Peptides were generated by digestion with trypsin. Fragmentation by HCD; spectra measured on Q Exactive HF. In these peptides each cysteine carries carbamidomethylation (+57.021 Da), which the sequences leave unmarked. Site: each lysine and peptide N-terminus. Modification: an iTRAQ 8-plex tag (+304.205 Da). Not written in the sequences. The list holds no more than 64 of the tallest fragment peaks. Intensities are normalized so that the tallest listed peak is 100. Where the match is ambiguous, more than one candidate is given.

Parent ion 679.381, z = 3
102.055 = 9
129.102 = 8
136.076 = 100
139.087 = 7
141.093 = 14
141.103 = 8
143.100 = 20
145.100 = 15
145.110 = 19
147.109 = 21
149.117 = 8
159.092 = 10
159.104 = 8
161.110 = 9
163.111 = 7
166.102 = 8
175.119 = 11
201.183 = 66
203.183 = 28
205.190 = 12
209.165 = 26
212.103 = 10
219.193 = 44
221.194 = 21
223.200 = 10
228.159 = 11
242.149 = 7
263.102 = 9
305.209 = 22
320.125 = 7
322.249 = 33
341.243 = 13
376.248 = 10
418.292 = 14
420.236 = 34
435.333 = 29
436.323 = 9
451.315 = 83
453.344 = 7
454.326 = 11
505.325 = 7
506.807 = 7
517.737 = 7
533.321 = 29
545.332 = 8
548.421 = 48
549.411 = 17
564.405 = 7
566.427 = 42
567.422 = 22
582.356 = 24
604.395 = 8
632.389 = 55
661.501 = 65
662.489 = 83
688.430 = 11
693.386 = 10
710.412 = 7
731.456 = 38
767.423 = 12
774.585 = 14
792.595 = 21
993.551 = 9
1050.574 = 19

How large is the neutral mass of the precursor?
2035.121 Da = 3 × (m/z − 1.00728).

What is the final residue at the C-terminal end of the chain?
Residue: lysine (K).

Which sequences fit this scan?
DLVVFDGYLQMK
Confidence: 99%

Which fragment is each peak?
136.08 = Imm-Y, 451.32 = y1, 632.39 = b3, 731.46 = b4, 420.24 = b1, 533.32 = b2, 582.36 = y2, 305.21 = tag ion, 1050.57 = b7, 693.39 = y3-NH3, 993.55 = b6, 604.40 = a3, 505.33 = a2, 710.41 = y3, 320.13 = int(FDG)

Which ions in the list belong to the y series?
y1, y2 and y3.

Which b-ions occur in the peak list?
b1, b2, b3, b4, b6 and b7.

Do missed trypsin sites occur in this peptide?
Missed sites: 0.

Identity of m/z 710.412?
The peak at m/z 710.412 is assigned to y3, which represents the last 3 residues (QMK), charge 1+.